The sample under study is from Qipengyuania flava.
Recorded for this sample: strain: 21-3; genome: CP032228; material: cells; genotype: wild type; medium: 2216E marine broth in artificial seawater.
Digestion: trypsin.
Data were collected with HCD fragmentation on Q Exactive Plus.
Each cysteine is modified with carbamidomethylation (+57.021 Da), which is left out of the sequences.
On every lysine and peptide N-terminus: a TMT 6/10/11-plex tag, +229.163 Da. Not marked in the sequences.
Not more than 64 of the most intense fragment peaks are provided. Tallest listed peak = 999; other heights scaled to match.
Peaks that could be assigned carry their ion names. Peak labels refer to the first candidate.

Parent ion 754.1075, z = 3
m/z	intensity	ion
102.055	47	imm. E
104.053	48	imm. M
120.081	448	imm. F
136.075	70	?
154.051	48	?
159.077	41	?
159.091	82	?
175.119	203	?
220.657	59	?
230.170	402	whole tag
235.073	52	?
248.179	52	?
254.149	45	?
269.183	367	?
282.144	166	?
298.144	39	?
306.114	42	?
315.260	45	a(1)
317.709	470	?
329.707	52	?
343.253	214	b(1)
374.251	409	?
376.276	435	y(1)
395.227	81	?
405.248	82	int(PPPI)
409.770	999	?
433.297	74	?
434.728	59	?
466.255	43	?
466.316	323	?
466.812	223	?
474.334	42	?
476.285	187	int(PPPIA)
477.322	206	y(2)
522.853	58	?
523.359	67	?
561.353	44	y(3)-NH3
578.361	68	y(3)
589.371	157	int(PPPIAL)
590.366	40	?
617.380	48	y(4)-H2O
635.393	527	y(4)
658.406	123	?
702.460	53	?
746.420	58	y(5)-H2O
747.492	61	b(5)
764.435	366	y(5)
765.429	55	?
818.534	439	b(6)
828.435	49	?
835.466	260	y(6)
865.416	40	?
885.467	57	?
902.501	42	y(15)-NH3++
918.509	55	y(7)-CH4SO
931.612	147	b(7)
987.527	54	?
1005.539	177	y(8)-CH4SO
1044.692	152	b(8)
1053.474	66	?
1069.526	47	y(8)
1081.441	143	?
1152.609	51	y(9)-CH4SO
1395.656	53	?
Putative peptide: IPPPIALLFSM[Oxidation]AEGTTK (confidence 99%)
PTMs: oxidation on M11
Precursor mass error: +2.3 ppm
Matched intensity: 50%
Protein match: Parvulin-like PPIase (D0Y83_11290, A0A5P6NCK3)
Taxon: Qipengyuania flava